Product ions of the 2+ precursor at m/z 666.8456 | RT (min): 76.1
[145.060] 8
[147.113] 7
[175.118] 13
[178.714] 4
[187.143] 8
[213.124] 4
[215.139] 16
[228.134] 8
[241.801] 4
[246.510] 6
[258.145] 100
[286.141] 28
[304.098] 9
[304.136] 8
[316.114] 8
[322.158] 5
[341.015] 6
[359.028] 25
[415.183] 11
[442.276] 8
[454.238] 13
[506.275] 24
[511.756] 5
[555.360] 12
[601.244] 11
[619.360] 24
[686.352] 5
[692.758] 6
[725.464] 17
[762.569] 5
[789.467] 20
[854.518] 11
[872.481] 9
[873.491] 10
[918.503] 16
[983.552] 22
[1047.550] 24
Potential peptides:
1. [+57.0215]-DLEEGILALM[+15.9949]R (70%)
2. other (30%)
What each peak is:
175.12 → y1
322.16 → y2
506.28 → y4
619.36 → y5
789.47 → y7
918.50 → y8
1047.55 → y9
286.14 → b2
415.18 → b3
601.24 → b5
442.28 → y4-64
555.36 → y5-64
725.46 → y7-64
983.55 → y9-64
145.06 → a1
258.15 → a2
316.11 → internal EEG

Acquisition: This one is from Bos taurus. The sample: material: anterior pituitary; treatment: high plane of nutrition; time: 21 weeks of age. Proteins were cut into peptides with trypsin. Precursors were fragmented using HCD; instrument: Q Exactive HF.